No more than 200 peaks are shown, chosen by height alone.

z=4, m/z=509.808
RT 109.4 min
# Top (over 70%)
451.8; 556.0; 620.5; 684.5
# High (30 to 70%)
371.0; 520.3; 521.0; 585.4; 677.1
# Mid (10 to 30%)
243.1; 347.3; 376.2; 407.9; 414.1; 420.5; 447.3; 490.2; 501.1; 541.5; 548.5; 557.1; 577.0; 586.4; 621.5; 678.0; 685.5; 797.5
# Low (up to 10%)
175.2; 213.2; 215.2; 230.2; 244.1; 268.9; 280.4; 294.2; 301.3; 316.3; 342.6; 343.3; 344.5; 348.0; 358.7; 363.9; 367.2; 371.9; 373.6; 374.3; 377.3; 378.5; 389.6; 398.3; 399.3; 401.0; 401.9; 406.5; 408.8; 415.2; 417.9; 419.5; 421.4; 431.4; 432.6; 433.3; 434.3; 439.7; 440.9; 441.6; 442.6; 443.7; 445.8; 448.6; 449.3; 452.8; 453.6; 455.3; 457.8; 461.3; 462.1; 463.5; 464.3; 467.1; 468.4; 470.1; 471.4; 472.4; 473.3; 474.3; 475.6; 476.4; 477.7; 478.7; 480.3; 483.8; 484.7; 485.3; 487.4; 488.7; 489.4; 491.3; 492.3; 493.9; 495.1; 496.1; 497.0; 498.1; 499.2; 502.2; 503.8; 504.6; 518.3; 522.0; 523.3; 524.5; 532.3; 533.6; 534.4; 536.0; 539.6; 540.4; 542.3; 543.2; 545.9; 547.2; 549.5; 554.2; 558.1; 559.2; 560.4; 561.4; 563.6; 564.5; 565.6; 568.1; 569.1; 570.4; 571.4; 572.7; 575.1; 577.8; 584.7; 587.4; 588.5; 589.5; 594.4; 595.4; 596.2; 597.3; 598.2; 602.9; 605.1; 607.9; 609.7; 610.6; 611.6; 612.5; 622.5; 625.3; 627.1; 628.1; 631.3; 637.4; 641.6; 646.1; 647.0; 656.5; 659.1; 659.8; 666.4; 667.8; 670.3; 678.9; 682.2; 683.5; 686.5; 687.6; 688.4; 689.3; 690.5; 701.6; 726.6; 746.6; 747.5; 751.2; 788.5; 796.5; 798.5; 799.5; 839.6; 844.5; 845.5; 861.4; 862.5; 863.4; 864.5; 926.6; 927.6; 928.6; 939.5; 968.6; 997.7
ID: [TMT6plex]-LELVLEAHRPIC[Carbamidomethyl]K[TMT6plex] (0.99)
PTMs: a TMT 6/10/11-plex tag on the N-terminus, carbamidomethylation on C12 and a TMT 6/10/11-plex tag on K13
Elemental formula: C86[13C]8H160N22[15N]2O23S
Monoisotopic mass: 2035.2018 Da
Backbone bonds with an ion: 9 of 12
Protein: Fos-related antigen 1 (FOSL1, P15407)
Location: 161-173
Order taken from the database: H8-I11
Fragment annotation:
b1	343.3
y6+++	347.3
y7+++	371.0
y1	376.2
y1 M+1	377.3
b5++	399.3
y8+++	414.1
y9+++ or y5++	451.8
b2	472.4
b2 M+1	473.3
y10+++	484.7
b11+++	501.1
y6++	520.3
y7++	556.0
b3	585.4
b3 M+1	586.4
y8-H2O++	611.6
y8++	620.5
y9++	677.1
b4	684.5
b4 M+1	685.5
b5	797.5
b5 M+1	798.5
b6	926.6
b6 M+1	927.6

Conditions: The specimen is from Homo sapiens. Enzymatic digestion was performed using trypsin. How were the spectra acquired? On Orbitrap Fusion, using CID. Fragment tolerance: 0.5 m/z.